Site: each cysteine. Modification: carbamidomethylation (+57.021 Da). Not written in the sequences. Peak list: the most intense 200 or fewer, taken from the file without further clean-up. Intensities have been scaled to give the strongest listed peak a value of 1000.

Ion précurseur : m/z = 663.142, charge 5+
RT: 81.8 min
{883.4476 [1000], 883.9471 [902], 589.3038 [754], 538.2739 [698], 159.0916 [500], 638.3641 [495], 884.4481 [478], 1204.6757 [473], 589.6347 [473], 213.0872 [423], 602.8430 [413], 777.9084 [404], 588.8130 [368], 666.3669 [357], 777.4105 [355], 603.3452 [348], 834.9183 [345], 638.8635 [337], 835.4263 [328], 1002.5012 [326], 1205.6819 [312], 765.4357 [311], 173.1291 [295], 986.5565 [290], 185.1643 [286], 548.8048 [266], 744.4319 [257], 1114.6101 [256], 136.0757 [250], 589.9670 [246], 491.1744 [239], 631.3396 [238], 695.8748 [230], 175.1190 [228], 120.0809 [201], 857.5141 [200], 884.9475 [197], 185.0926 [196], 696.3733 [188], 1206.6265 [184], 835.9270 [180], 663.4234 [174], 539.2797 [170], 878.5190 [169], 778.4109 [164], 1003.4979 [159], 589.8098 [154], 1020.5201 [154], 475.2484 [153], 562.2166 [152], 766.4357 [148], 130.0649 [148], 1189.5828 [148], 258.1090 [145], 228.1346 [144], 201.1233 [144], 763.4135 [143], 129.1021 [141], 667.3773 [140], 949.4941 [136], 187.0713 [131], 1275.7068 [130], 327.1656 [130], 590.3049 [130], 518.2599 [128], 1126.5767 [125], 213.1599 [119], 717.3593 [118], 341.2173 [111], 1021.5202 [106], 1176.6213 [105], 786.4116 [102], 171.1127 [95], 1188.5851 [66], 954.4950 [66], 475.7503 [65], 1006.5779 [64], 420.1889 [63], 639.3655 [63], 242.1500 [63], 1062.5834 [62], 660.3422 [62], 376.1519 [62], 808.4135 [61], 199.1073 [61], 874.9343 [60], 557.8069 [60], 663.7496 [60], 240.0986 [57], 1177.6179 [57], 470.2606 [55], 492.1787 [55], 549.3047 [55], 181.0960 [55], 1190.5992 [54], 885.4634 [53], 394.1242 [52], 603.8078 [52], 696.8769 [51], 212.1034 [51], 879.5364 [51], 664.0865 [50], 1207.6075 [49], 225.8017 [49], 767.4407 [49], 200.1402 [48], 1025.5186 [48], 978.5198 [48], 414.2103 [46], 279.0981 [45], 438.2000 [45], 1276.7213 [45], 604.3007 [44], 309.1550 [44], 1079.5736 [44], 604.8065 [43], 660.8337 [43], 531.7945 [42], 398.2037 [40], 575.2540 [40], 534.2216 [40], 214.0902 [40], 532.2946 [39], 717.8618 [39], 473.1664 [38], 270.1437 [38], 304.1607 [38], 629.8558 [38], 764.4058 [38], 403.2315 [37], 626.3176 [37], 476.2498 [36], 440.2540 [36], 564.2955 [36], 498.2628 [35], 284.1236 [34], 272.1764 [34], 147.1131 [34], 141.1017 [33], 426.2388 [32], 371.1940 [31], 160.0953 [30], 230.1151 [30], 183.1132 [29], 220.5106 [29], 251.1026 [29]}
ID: EGAPTAVSHGLWLNIPDYDAPTQLVKPHER
Match probability: 0.99
Molecular formula: C149H227N41O45 | Matched intensity: 72% | Backbone bonds with an ion: 20 of 29 | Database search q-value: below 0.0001 | Taxon: Solanum lycopersicum | Observed mass: 3310.674 Da
Fragment matches: [(175.12, "y1"), (304.16, "y2"), (538.27, "y4"), (666.37, "y5"), (765.44, "y6"), (878.52, "y7"), (1006.58, "y8"), (1204.68, "y10"), (602.84, "y10++"), (1275.71, "y11"), (638.36, "y11++"), (695.87, "y12++"), (777.41, "y13++"), (834.92, "y14++"), (883.45, "y15++"), (589.30, "y15+++"), (187.07, "b2"), (258.11, "b3"), (626.32, "b7"), (1020.52, "b11"), (603.81, "b12++"), (660.34, "b13++"), (717.36, "b14++"), (629.86, "y11-NH3++"), (874.93, "y15-NH3++"), (240.10, "b3-H2O"), (438.20, "b5-H2O"), (1002.50, "b11-H2O"), (1188.59, "b12-H2O"), (230.12, "a3"), (171.11, "AV internal"), (181.10, "PT-H2O internal"), (185.09, "PD-CO internal"), (185.16, "LV-CO internal"), (199.11, "PT internal"), (200.14, "LN-CO internal"), (213.09, "PD internal"), (213.16, "LV internal"), (228.13, "LN internal"), (242.15, "QL internal"), (251.10, "DY-CO internal"), (270.14, "APT internal"), (279.10, "DY internal"), (284.12, "DAP internal"), (309.16, "PTQ-H2O internal"), (327.17, "PTQ internal"), (341.22, "LNI internal"), (376.15, "PDY internal"), (394.12, "DYD internal"), (398.20, "APTQ internal"), (414.21, "WLN internal"), (440.25, "PTQL internal"), (491.17, "PDYD internal"), (562.22, "PDYDA internal"), (136.08, "Y immonium"), (159.09, "W immonium"), (160.10, "W immonium M+1"), (214.09, "PD internal M+1"), (492.18, "PDYD internal M+1"), (539.28, "y4 M+1"), (589.63, "y15+++ M+1"), (589.97, "y15+++ M+2"), (590.30, "y15+++ M+3"), (603.35, "y10++ M+1"), (638.86, "y11++ M+1"), (639.37, "y11++ M+2"), (696.37, "y12++ M+1"), (696.88, "y12++ M+2"), (717.86, "b14++ M+1"), (766.44, "y6 M+1"), (767.44, "y6 M+2"), (777.91, "y13++ M+1"), (778.41, "y13++ M+2"), (835.43, "y14++ M+1"), (835.93, "y14++ M+2"), (883.95, "y15++ M+1"), (884.45, "y15++ M+2"), (884.95, "y15++ M+3"), (1003.50, "b11-H2O M+1"), (1021.52, "b11 M+1"), (1205.68, "y10 M+1"), (1276.72, "y11 M+1")]

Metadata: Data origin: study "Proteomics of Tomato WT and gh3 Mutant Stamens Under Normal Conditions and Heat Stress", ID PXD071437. The material is from Solanum lycopersicum. Proteomes of tomato Micro-Tom wild type and gh3 mutant stamens are compared. Stamens from 10 mm buds were sampled under normal conditions and after 5 days of heat stress. The design tests genotype and heat effects. Conditions of this sample: strain: Micro-Tom; material: stamens from 10 mm floral buds. Digestion protease: trypsin. Spectra from Q Exactive.